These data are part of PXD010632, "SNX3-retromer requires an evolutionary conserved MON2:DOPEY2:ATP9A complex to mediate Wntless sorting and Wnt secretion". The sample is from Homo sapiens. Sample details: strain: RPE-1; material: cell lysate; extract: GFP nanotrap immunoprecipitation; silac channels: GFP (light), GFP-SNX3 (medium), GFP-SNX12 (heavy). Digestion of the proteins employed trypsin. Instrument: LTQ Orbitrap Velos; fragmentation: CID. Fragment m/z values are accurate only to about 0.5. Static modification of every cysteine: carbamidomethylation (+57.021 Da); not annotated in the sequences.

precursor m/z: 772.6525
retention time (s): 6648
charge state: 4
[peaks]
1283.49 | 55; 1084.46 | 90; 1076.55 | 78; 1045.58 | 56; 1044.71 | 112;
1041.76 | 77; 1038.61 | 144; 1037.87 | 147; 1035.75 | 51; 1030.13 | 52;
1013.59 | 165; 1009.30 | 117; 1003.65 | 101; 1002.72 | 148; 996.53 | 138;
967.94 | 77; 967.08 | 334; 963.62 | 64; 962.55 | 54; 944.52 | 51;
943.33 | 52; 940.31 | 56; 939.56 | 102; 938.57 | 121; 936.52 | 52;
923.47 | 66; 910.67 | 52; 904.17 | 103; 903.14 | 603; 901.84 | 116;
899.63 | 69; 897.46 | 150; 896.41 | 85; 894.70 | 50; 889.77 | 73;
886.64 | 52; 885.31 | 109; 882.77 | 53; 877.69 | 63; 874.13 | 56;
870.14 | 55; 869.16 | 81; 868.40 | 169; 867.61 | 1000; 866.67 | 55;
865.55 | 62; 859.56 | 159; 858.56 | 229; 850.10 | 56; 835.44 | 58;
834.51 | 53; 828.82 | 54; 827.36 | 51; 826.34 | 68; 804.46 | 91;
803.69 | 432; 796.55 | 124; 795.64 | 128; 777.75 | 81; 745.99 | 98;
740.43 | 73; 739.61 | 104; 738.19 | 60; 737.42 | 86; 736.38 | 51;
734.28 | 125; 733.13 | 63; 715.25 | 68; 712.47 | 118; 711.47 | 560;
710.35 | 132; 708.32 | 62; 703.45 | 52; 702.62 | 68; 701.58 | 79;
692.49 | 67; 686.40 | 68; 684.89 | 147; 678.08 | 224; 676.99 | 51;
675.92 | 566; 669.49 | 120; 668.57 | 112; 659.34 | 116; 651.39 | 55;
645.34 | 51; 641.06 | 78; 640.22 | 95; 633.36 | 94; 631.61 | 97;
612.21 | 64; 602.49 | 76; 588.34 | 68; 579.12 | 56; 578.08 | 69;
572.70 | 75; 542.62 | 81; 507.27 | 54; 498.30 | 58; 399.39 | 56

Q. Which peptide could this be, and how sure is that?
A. GAAAQGQTQTVAAQAQALAAQAAAAAHAAQAHR[Label:13C(6)]
Estimated confidence: 99%

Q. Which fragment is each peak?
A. y5 = 588.34 | y6 = 659.34 | y9 = 938.57 | y14^2 = 675.92 | y15^2 = 711.47 | y17^2 = 803.69 | y19^2 = 903.14 | y20^2 = 967.08 | y21^2 = 1002.72 | b5 = 399.39 | b11 = 1013.59 | b12 = 1084.46 | b17^2 = 777.75 | b11-NH3 = 996.53 | y8 or y18^2 = 867.61 | b10-H2O or b20-H2O^2 = 896.41 | b10-NH3 or y28^3 = 897.46

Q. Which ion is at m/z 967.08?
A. The ion y20^2 gives the peak at m/z 967.08; it corresponds to the last 20 residues (QAQALAAQAAAAAHAAQAHR), charge 2+.

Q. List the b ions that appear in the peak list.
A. b5, b11, b12 and b17.

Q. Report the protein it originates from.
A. Phosphatidylinositol 4-kinase type 2-alpha (PI4K2A, Q9BTU6), residues 67 to 99.